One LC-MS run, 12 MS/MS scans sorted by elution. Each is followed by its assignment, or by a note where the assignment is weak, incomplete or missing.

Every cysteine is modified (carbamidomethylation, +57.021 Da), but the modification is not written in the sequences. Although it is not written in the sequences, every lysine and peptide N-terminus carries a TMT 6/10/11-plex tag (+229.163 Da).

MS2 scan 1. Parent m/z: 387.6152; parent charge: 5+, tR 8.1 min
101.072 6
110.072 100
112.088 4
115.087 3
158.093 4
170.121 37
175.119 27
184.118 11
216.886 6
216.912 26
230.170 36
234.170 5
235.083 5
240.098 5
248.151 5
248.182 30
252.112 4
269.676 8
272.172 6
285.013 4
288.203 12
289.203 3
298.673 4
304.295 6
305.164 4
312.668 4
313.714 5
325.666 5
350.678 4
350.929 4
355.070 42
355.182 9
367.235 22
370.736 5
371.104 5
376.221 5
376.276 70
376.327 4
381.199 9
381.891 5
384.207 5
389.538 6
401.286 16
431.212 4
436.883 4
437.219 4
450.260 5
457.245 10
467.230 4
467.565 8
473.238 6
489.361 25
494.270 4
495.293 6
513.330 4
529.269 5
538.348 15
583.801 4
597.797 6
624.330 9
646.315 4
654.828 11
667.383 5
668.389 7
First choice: unassigned

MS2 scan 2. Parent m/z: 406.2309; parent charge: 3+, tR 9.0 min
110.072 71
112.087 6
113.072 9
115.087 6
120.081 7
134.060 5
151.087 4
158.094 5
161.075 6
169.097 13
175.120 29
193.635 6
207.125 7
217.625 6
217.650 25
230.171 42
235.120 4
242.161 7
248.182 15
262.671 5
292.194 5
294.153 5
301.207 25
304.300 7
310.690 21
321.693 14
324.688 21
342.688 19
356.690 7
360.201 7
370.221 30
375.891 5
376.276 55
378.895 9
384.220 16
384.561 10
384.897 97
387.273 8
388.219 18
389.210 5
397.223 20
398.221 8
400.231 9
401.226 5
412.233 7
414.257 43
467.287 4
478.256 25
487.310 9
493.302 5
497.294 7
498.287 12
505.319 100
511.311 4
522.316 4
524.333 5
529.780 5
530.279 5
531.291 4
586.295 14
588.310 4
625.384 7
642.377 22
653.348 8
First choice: no confident match

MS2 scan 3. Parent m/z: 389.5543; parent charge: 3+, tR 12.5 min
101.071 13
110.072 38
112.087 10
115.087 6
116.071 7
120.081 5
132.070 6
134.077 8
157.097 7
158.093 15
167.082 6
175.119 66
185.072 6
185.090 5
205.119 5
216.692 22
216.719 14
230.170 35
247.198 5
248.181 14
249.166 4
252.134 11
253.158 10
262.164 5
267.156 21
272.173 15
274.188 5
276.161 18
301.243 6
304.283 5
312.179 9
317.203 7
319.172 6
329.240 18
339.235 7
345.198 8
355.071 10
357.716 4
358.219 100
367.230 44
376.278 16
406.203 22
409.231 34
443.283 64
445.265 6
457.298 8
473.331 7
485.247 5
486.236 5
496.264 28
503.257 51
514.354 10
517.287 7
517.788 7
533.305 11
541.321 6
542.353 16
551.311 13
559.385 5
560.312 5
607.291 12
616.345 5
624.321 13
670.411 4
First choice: HPSLPSSGR
ID confidence: 0.85
Runners-up: something else, 0.15
Peak labels: 175.119: y1, 319.172: y3, 406.203: y4, 503.257: y5, 252.134: y5++, 616.345: y6, 367.230: b1, 551.311: b3, 276.161: b3++, 158.093: y1-NH3, 485.247: y5-H2O, 486.236: y5-NH3, 533.305: b3-H2O, 267.156: b3-H2O++, 339.235: a1, 110.072: imm H, 112.087: imm R-NH3, 230.170: tag ion

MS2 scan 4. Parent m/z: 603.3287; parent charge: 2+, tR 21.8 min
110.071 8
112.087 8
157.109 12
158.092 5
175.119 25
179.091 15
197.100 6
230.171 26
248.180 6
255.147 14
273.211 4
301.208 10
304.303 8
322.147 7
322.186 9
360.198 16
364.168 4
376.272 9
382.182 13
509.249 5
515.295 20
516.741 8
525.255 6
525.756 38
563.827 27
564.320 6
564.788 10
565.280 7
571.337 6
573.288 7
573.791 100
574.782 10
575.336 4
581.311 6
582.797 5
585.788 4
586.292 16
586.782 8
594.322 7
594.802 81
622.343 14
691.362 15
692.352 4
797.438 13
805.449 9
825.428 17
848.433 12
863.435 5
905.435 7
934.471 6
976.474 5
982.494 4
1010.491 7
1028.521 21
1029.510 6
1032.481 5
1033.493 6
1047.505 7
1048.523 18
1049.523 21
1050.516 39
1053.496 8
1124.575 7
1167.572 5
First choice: AQSMLSSPR
ID confidence: 0.30
Runners-up: something else, 0.70
Peak labels: 175.119: y1, 905.435: y8, 301.208: b1, 934.471: b7, 157.109: y1-H2O, 158.092: y1-NH3, 255.147: y2-NH3, 273.211: a1, 594.322: prec-H2O++, 112.087: imm R-NH3, 230.171: tag ion

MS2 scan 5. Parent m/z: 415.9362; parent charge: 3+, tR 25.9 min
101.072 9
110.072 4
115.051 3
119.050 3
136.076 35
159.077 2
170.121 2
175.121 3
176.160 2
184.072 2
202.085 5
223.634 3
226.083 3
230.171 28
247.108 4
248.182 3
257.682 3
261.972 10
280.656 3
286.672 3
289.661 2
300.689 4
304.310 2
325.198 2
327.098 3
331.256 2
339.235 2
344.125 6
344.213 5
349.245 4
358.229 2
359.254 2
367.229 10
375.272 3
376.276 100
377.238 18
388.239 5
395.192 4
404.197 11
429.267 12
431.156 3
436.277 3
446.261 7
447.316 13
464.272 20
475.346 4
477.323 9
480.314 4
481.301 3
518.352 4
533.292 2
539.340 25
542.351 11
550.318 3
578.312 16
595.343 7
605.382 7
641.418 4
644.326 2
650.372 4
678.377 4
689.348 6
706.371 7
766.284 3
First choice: QAIVSAAK
ID confidence: 0.95
Peak labels: 376.276: y1, 447.316: y2, 518.352: y3, 605.382: y4, 358.229: b1, 429.267: b2, 542.351: b3, 641.418: b4, 359.254: y1-NH3, 344.213: y5-NH3++, 436.277: y7-NH3++, 101.072: imm Q, 230.171: tag ion

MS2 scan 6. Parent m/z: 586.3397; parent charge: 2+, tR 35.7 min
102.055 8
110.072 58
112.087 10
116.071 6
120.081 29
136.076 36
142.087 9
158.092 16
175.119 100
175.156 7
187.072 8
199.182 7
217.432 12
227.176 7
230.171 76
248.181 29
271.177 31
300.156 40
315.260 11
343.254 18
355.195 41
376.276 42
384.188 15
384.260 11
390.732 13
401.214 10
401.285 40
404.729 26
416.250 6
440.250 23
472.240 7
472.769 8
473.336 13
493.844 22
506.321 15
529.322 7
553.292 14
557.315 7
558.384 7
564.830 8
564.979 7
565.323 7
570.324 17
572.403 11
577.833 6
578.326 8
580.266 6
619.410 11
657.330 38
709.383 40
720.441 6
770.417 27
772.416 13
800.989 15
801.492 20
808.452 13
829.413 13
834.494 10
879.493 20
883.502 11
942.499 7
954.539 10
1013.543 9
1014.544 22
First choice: LYITNYR
ID confidence: 0.80
Runners-up: something else, 0.20
Peak labels: 175.119: y1, 829.413: y6, 343.254: b1, 506.321: b2, 619.410: b3, 720.441: b4, 834.494: b5, 158.092: y1-NH3, 315.260: a1, 577.833: prec-NH3++, 112.087: imm R-NH3, 136.076: imm Y, 230.171: tag ion

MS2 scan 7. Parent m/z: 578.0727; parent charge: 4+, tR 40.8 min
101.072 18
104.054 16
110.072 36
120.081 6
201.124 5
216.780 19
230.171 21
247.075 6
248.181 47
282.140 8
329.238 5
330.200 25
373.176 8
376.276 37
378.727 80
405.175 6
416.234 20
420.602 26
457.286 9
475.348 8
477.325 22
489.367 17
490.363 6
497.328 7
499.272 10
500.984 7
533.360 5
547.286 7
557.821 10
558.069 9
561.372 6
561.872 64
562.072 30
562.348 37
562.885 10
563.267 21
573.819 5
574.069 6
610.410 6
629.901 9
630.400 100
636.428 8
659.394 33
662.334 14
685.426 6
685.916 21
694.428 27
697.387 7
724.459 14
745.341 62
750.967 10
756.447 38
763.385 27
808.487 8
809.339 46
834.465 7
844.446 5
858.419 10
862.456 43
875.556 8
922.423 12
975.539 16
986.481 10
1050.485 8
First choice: none found

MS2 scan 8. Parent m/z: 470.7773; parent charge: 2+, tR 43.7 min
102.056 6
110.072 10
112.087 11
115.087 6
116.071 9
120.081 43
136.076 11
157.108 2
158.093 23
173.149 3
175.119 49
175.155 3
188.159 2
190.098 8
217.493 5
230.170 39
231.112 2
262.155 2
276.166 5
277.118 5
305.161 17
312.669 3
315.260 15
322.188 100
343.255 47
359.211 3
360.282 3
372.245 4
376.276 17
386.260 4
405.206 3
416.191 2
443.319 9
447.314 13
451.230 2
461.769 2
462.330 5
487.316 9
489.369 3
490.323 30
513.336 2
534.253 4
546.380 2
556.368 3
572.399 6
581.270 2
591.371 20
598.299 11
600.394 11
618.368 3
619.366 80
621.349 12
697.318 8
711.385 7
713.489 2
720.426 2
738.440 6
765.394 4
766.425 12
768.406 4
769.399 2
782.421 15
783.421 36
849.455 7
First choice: unknown

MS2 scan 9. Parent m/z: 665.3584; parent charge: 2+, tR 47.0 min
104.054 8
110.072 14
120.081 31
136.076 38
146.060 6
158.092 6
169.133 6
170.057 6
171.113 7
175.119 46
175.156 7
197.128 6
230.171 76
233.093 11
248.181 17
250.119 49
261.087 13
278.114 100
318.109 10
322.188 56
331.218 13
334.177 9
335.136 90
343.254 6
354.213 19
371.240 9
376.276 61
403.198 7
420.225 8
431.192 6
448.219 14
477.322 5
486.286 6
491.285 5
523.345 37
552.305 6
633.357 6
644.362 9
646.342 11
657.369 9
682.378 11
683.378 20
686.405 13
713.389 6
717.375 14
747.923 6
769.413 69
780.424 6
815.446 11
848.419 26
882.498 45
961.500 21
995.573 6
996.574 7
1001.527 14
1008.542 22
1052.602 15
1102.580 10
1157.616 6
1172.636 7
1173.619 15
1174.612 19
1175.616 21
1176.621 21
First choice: QQFFIDFR
ID confidence: 0.55
Runners-up: something else, 0.45
Peak labels: 175.119: y1, 322.188: y2, 486.286: b2, 633.357: b3, 780.424: b4, 1008.542: b6, 158.092: y1-NH3, 120.081: imm F, 230.171: tag ion

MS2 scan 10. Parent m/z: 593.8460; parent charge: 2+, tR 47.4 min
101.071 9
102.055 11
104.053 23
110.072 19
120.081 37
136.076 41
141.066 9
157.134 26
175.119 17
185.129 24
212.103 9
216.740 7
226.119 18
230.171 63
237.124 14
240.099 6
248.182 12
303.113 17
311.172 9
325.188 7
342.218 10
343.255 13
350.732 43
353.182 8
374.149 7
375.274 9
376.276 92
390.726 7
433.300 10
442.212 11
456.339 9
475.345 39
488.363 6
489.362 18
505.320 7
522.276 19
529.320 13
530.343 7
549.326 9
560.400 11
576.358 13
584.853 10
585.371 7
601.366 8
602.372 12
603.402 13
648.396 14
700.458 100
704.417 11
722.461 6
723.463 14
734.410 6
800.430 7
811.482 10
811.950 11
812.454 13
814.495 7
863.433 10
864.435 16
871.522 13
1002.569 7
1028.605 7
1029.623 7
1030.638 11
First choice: unknown

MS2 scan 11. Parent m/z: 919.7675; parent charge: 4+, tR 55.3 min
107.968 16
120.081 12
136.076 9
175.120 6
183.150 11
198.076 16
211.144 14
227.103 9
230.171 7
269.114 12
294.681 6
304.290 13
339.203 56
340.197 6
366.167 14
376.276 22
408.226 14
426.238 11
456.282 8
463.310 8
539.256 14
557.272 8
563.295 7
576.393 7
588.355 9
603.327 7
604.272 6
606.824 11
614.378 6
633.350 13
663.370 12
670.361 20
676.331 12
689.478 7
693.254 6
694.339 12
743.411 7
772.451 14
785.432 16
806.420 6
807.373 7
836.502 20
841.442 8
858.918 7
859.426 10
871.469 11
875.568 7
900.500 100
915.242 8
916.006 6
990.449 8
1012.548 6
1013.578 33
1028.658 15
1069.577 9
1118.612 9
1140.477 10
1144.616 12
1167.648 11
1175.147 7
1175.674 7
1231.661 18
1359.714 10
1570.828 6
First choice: not identified

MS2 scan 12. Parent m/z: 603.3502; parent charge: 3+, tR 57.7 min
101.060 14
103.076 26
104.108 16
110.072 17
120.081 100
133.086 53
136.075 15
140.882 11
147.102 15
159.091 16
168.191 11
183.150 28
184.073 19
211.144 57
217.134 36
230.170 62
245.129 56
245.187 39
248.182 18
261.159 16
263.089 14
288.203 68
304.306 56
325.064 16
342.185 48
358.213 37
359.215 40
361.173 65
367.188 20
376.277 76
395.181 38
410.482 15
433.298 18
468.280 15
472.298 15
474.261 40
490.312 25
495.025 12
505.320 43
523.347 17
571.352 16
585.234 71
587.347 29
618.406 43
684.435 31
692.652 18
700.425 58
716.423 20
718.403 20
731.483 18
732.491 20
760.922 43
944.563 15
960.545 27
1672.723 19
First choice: unidentified

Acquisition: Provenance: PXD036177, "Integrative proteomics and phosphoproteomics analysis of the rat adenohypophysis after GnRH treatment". The sample was obtained from Rattus norvegicus. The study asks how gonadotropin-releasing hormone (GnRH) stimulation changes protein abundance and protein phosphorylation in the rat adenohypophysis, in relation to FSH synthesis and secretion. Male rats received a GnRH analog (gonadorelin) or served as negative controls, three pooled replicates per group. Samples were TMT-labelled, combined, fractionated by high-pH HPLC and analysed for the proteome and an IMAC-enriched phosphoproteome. Experimental condition: material: adenohypophysis; multiplexed conditions: negative control and GnRH (gonadorelin) treated. Cleaved with trypsin. Acquisition: HCD on Q Exactive HF.